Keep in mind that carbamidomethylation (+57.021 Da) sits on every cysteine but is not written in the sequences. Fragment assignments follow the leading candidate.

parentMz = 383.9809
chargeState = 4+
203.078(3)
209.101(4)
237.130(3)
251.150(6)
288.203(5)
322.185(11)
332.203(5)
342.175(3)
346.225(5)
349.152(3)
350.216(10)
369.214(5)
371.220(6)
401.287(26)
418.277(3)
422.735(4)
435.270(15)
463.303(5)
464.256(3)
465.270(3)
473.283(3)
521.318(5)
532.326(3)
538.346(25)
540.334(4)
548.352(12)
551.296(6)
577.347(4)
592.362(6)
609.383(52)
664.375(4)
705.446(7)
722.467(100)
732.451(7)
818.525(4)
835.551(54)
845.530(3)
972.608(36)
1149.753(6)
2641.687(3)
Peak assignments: 288.203 y2; 401.287 y3; 538.346 y4; 609.383 y5; 722.467 y6; 835.551 y7; 418.277 y7^2; 972.608 y8; 349.152 b3; 521.318 y4-NH3; 592.362 y5-NH3; 705.446 y6-NH3; 818.525 y7-NH3; 209.101 int. AH; 251.150 int. HL; 322.185 int. LAH; 350.216 int. LVH; 435.270 int. HLLA; 463.303 int. LVHL
Sequences that fit:
1. FSNLVHLLAHLLR	high
Theoretical neutral mass: 1531.8987 Da | Precursor mass error: -2.7 ppm | Intensity explained: 80% | Bonds covered: 8 of 12 | Protein match: Nucleolar MIF4G domain-containing protein 1 (Nom1, Q3UFM5) | Location: 738-750 | Precursor neutral mass: 1531.894 Da

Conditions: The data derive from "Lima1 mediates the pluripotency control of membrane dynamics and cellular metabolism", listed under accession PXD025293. The analysed material came from Mus musculus. Sample conditions: treatment: proximity-dependent biotinylation of Lima1 interactors; extract: anti-biotin antibody enrichment of biotinylated peptides. The sample was digested using trypsin. Spectrometer: timsTOF Pro. The software merged each recognised isotope cluster into one peak at charge 1.